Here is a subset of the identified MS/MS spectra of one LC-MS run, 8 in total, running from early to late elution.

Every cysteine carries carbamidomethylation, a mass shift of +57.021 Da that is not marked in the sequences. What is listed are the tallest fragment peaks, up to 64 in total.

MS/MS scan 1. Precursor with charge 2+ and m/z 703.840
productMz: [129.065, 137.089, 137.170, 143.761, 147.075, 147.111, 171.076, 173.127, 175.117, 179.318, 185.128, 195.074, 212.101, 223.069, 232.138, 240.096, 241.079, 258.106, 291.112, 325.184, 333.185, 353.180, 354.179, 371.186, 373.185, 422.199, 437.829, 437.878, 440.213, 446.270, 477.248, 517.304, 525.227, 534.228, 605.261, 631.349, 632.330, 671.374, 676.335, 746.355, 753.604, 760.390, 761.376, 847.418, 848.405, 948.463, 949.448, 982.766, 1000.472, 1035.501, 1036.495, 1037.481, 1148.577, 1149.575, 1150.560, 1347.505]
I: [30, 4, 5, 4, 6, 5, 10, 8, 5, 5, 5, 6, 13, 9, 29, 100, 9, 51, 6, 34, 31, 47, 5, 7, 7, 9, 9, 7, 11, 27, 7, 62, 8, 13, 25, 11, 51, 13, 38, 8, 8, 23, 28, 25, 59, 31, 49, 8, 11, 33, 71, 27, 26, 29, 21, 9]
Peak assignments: 240.096 b2-H2O | 1036.495 y10 | 517.304 y5 | 848.405 y8 | 258.106 b2 | 632.330 y6 | 949.448 y9 | 353.180 b3-H2O | 333.185 y3 | 1149.575 y11 | 232.138 y2 | 761.376 y7 | 446.270 y4 | 440.213 b4-H2O | 241.079 b2-NH3 | 371.186 b3 | 185.128 AL internal | 175.117 y1
Best hit: EQLSTSEN(+0.98)ALTGR
Probability: 0.95
Monoisotopic mass: 1405.6685 Da
Backbone bonds with an ion: 11 of 12
Protein: Aryl hydrocarbon receptor nuclear translocator (ARNT, P27540)
Organism: Homo sapiens

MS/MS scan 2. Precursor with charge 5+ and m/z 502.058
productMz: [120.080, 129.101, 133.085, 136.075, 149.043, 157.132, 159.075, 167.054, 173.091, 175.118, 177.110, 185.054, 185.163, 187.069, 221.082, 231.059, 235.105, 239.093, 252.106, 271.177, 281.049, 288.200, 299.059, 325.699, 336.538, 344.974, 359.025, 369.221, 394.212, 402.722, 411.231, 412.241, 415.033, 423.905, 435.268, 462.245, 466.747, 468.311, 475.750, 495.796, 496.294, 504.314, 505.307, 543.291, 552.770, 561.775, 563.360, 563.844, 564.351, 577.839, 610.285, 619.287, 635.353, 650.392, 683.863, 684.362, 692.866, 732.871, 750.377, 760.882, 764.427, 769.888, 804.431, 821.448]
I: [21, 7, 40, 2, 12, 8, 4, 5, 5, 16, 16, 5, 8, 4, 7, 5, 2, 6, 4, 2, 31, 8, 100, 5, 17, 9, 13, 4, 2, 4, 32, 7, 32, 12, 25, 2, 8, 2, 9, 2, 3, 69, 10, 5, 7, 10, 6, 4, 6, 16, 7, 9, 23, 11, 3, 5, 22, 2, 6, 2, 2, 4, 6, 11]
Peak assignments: 411.231 y7 2+ | 435.268 y3 | 635.353 b11 2+ | 692.866 b12 2+ | 120.080 imm. F | 336.538 b9 3+ | 577.839 b10 2+ | 175.118 y1 | 423.905 b11 3+ | 821.448 y7 | 650.392 y5 | 561.775 y10 2+ | 619.287 y11 2+ | 475.750 y8 2+ | 466.747 y8-H2O 2+ | 288.200 y2 | 157.132 a2 | 552.770 y10-H2O 2+ | 610.285 y11-H2O 2+ | 563.360 y4 | 750.377 b13 2+ | 804.431 y7-NH3 | 325.699 y5 2+ | 231.059 DD internal | 402.722 y7-NH3 2+ | 769.888 b14-H2O 2+ | 159.075 GE-CO internal | 187.069 GE internal | 496.294 b9-NH3 2+ 13C | 683.863 b12-H2O 2+ | 764.427 y6 | 495.796 b9-NH3 2+ | 462.245 b12 3+ | 271.177 y2-NH3
Best hit: AIKRRPGLDFDDDGEGNSKFLR
Probability: 0.99
Monoisotopic mass: 2505.2724 Da
Backbone bonds with an ion: 13 of 21
Protein: Aryl hydrocarbon receptor nuclear translocator (ARNT, P27540)
Organism: Homo sapiens

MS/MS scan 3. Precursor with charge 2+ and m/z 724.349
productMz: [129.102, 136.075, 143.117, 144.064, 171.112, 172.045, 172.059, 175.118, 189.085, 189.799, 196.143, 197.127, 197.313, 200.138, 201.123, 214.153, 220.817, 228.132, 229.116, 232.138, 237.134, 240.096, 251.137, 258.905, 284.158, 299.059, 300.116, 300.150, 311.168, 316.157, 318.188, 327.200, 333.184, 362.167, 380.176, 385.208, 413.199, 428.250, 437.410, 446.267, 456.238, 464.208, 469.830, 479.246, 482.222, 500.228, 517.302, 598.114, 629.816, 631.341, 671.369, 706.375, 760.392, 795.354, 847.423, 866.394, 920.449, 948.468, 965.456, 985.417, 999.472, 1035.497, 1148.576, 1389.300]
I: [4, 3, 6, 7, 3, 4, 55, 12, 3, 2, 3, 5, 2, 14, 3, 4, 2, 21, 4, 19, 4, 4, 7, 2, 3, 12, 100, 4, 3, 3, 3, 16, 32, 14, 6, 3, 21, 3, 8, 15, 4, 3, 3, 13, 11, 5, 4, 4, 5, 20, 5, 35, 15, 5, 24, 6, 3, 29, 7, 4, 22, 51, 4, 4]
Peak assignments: 300.116 b2 | 172.059 b1 | 1035.497 y10 | 333.184 y3 | 948.468 y9 | 847.423 y8 | 413.199 b3 | 631.341 y6 | 232.138 y2 | 760.392 y7 | 446.267 y4 | 175.118 y1 | 482.222 b4-H2O | 144.064 a1 | 629.816 y12-H2O 2+ | 500.228 b4 | 1148.576 y11 | 517.302 y5 | 316.157 y3-NH3 | 201.123 LS internal | 385.208 a3 | 189.085 ST internal
Best hit: (+42.01)-EQLSTSENALTGR
Probability: 0.99
Monoisotopic mass: 1446.6951 Da
Backbone bonds with an ion: 12 of 12
Protein: Aryl hydrocarbon receptor nuclear translocator (ARNT, P27540)
Organism: Homo sapiens

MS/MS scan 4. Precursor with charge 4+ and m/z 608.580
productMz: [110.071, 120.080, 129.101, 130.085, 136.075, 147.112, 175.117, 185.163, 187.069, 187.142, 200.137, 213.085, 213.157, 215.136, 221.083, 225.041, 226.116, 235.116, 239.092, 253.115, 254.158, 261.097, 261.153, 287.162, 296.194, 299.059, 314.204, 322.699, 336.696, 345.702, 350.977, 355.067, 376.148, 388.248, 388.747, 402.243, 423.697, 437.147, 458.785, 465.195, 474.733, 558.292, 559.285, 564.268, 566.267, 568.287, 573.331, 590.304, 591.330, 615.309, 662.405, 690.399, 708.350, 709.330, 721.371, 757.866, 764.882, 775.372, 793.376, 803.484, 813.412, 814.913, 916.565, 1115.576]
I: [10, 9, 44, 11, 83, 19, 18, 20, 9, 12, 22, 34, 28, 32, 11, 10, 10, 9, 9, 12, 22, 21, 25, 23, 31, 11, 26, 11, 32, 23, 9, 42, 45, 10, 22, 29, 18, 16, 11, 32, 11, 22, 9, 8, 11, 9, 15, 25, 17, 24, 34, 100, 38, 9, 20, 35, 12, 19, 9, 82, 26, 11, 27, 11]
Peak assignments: 690.399 b6 | 136.075 imm. Y | 803.484 b7 | 129.101 y1-H2O | 708.350 y13 2+ | 757.866 y14 2+ | 662.405 a6 | 336.696 b6-H2O 2+ | 402.243 b7 2+ | 213.157 VI internal | 916.565 b8 | 261.153 y2 | 615.309 y11 2+ | 345.702 b6 2+ | 287.162 b5-H2O 2+ | 254.158 b2 | 558.292 y10 2+ | 185.163 VI-CO internal | 147.112 y1 | 591.330 b5 | 1115.576 y10 | 130.085 y1-NH3 | 458.785 b8 2+ | 110.071 imm. H | 235.116 PH internal | 187.069 GE internal
Best hit: RPHLSVILVGENPASHSYVLNK at M+1
Probability: 0.90
Monoisotopic mass: 2429.3179 Da
Backbone bonds with an ion: 10 of 21
Protein: Bifunctional methylenetetrahydrofolate dehydrogenase/cyclohydrolase, mitochondrial (MTHFD2, P13995)
Organism: Homo sapiens

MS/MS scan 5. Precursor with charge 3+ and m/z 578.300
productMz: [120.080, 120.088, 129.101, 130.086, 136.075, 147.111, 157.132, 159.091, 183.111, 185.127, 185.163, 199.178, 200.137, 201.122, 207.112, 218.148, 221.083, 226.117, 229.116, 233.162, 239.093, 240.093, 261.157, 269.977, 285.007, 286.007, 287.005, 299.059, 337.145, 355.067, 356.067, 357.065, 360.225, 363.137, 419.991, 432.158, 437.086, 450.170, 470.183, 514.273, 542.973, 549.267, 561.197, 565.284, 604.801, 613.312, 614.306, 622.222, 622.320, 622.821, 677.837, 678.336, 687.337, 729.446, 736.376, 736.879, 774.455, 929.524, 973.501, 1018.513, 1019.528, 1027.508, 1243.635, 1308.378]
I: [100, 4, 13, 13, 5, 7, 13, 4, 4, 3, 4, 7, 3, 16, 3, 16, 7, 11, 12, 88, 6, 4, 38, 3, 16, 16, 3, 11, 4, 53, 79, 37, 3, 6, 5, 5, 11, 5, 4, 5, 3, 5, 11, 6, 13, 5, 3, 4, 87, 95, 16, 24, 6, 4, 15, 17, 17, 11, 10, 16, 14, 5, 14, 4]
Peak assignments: 120.080 imm. F | 622.821 y10 2+ 13C | 233.162 a2 | 622.320 y10 2+ | 261.157 b2 | 678.336 y11-H2O 2+ 13C | 736.879 y12 2+ 13C | 774.455 y6 | 201.122 y2-NH3 | 677.837 y11-H2O 2+ | 218.148 y2 | 736.376 y12 2+ | 1243.635 y10 | 130.086 y1-NH3 | 129.101 y1-H2O | 229.116 VE internal | 226.117 PQ internal | 147.111 y1 | 565.284 y9-NH3 2+ | 613.312 y10-H2O 2+ | 159.091 imm. W | 470.183 PQED internal | 360.225 b3 | 200.137 y2-H2O
Best hit: FLVEPQEDTRLWAK at M+1
Probability: 0.90
Monoisotopic mass: 1730.8992 Da
Backbone bonds with an ion: 6 of 13
Protein: Ubiquitin carboxyl-terminal hydrolase 11 (USP11, P51784)
Organism: Homo sapiens

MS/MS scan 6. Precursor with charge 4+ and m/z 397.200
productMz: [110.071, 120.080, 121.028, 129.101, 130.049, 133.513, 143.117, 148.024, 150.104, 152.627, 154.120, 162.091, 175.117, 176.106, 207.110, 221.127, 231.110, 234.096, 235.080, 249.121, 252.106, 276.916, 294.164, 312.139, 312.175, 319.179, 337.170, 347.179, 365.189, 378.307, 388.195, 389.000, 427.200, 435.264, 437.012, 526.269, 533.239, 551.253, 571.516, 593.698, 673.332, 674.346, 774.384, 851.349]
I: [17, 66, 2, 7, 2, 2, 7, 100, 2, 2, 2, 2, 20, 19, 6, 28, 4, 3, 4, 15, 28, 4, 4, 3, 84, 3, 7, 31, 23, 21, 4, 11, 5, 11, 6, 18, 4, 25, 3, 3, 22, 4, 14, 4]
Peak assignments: 312.175 y2 | 120.080 imm. F | 347.179 b3-H2O | 221.127 FT-CO internal | 252.106 b2 | 551.253 b5 | 365.189 b3 | 673.332 y5 | 175.117 y1 | 526.269 y4 | 110.071 imm. H | 249.121 FT internal | 774.384 y6 | 337.170 y5 2+ | 427.200 y3 | 235.080 b2-NH3 | 294.164 y2-H2O | 231.110 FT-H2O internal | 533.239 b5-H2O | 234.096 b2-H2O
Best hit: HNIEGIFTFVDHR at M+1
Probability: 0.90
Monoisotopic mass: 1583.7845 Da
Backbone bonds with an ion: 9 of 12
Protein: Aryl hydrocarbon receptor nuclear translocator (ARNT, P27540)
Organism: Homo sapiens

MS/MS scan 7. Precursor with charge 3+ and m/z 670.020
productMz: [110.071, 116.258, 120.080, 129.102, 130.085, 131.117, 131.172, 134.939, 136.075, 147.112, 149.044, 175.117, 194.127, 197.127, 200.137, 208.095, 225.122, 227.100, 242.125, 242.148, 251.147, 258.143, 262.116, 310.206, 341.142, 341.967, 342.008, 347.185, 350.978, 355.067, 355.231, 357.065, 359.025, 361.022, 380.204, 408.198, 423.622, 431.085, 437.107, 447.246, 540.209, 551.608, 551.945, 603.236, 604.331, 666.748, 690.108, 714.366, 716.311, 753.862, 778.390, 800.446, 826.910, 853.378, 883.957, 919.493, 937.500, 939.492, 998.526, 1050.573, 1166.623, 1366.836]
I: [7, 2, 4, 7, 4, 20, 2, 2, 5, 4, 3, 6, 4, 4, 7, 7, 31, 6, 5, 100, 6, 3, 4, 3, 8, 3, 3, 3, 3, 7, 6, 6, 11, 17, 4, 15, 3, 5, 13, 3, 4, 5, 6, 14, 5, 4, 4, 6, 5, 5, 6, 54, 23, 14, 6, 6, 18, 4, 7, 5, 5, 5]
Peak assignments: 242.148 b2 | 800.446 y8 | 225.122 b2-NH3 | 826.910 y15 2+ | 937.500 y9 | 603.236 PENFD internal | 341.142 PEN internal | 110.071 imm. H | 129.102 y1-H2O | 551.945 y15 3+ 13C | 251.147 IH internal | 355.231 b3 | 227.100 PE internal | 778.390 y14 2+ | 919.493 y9-H2O | 551.608 y15 3+ | 604.331 y6 | 120.080 imm. F | 147.112 y1 | 130.085 y1-NH3 | 197.127 PV internal | 262.116 NF internal | 258.143 y2-H2O
Best hit: LQLPENFDIHPVGSLAEK at M+1
Probability: 0.90
Monoisotopic mass: 2006.0473 Da
Backbone bonds with an ion: 7 of 17
Protein: Ankyrin repeat and SOCS box protein 6 (ASB6, Q9NWX5)
Organism: Homo sapiens

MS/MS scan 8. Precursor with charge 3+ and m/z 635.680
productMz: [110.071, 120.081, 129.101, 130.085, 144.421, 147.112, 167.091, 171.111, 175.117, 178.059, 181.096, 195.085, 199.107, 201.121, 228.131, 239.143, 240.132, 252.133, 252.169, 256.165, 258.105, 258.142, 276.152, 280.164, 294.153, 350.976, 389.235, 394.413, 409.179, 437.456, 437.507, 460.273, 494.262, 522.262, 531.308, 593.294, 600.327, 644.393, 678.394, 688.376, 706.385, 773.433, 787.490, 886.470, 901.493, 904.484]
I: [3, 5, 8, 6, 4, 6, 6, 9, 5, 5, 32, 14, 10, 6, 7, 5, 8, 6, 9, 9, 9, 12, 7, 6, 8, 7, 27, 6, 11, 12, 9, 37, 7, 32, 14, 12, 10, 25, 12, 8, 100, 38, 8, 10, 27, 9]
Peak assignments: 706.385 b7 | 773.433 y7 | 460.273 y4 | 181.096 PT-H2O internal | 522.262 b5 | 389.235 y3 | 901.493 y8 | 644.393 y6 | 195.085 b2 | 531.308 y5 | 258.142 y2-H2O | 409.179 b4 | 199.107 PT internal | 886.470 b9-H2O | 904.484 b9 | 258.105 QE internal | 256.165 LAA internal | 171.111 PT-CO internal | 688.376 b7-H2O | 129.101 y1-H2O | 294.153 b3 | 276.152 y2 | 228.131 VQ internal | 167.091 a2 | 147.112 y1 | 201.121 TV internal | 130.085 y1-NH3 | 110.071 imm. H
Best hit: GHVDILAPTVQELAALEK at M+1
Probability: 0.90
Monoisotopic mass: 1903.0415 Da
Backbone bonds with an ion: 14 of 17
Protein: ATP-dependent RNA helicase DDX1 (DDX1, Q92499)
Organism: Homo sapiens

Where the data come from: Source species: Homo sapiens. The enzyme used for digestion was trypsin. Dissociation method: HCD.